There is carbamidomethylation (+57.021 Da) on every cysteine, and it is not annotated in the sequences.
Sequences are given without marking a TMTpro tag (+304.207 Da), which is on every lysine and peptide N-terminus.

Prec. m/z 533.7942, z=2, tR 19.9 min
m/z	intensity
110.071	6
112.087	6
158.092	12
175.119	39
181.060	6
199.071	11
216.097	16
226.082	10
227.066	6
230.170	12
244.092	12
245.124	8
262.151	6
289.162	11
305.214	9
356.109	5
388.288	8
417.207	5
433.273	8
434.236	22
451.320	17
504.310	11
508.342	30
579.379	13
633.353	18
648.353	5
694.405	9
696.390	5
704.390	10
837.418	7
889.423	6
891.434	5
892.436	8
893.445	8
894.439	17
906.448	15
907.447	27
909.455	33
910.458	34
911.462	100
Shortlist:
  GAAEATSR (confidence 99%)
Theoretical neutral mass: 1065.5739 Da
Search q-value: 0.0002
Measured neutral mass: 1065.574 Da
Order not shown by the fragments: G1-A2
Labelled peaks:
112.087,imm(R-NH3)
158.092,y_1-NH3
175.119,y_1
245.124,y_2-NH3
262.151,y_2
305.214,whole tag
417.207,y_4-NH3
433.273,b_2
434.236,y_4
504.310,b_3
633.353,b_4
704.390,b_5

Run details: The material is from Mus musculus. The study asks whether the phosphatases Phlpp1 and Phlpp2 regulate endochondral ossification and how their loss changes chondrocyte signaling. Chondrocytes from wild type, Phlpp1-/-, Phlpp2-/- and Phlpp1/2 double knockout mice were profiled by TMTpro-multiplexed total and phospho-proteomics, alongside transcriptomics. The sample: material: chondrocytes; extract: total protein (unenriched); fraction: 02. The sample was digested using trypsin. Mass spectrometer: Orbitrap Fusion Lumos.